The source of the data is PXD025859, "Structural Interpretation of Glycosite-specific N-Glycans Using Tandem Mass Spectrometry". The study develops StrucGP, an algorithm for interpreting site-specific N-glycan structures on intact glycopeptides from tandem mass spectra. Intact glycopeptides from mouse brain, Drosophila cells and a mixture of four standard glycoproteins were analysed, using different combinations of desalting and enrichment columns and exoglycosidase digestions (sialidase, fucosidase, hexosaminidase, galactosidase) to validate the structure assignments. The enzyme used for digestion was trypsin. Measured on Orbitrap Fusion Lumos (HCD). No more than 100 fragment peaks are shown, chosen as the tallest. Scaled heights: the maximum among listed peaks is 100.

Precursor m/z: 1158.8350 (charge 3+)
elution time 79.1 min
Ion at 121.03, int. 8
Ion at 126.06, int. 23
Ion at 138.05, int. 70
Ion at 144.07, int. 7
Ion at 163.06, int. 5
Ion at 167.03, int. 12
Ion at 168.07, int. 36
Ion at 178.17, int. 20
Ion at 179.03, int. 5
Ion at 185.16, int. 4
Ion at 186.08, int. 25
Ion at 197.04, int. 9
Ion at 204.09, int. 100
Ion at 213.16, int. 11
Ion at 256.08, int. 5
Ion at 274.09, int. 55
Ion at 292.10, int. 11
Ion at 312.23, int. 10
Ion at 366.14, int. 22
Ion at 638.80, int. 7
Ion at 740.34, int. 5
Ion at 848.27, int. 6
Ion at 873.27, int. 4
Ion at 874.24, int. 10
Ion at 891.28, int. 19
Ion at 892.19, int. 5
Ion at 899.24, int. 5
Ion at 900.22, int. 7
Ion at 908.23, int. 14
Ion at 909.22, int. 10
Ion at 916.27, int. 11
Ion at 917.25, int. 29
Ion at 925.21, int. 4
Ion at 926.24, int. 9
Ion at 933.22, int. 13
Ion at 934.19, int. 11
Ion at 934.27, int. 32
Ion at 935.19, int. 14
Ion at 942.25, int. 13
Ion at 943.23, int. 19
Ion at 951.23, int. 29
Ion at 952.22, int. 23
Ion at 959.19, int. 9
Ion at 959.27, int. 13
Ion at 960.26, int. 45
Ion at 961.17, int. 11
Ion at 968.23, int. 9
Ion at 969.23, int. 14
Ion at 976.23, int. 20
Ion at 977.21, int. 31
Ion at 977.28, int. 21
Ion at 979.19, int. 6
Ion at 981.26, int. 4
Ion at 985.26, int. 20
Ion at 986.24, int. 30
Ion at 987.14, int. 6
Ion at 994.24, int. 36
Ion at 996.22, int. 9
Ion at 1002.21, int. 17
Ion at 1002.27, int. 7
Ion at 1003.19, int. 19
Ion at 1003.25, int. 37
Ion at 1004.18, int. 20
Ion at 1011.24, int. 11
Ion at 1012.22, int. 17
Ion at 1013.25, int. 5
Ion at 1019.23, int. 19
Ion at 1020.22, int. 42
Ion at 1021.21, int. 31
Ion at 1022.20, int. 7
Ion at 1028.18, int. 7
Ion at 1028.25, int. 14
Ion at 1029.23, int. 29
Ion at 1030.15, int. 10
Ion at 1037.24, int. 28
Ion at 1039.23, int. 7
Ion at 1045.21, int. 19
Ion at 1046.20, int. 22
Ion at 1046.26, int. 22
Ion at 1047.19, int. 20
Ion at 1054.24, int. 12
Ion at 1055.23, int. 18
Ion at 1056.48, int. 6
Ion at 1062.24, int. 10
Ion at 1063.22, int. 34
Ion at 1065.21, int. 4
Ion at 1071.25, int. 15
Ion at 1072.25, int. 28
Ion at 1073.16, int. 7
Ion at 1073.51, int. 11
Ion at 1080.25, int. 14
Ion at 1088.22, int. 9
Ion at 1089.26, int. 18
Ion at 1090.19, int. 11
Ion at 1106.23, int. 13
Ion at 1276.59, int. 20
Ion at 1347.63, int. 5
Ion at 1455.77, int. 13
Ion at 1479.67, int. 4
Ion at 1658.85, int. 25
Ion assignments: oxonium HexNAc fragment = 138.05 | oxonium HexNAc fragment = 144.07 | oxonium HexNAc-2H2O = 168.07 | a2 = 185.16 | oxonium HexNAc-H2O = 186.08 | oxonium HexNAc = 204.09 | b2 = 213.16 | oxonium NeuAc-H2O = 274.09 | oxonium NeuAc = 292.10 | b3 = 312.23 | oxonium HexHexNAc = 366.14 | y10-17 = 1056.48 | y10 = 1073.51 | Y0 = 1455.77 | Y1 = 1658.85
Rank 1: VLVAPPSEEANTTK with an N-glycan of about 2019 Da, composition not settled
Match confidence: good, 90%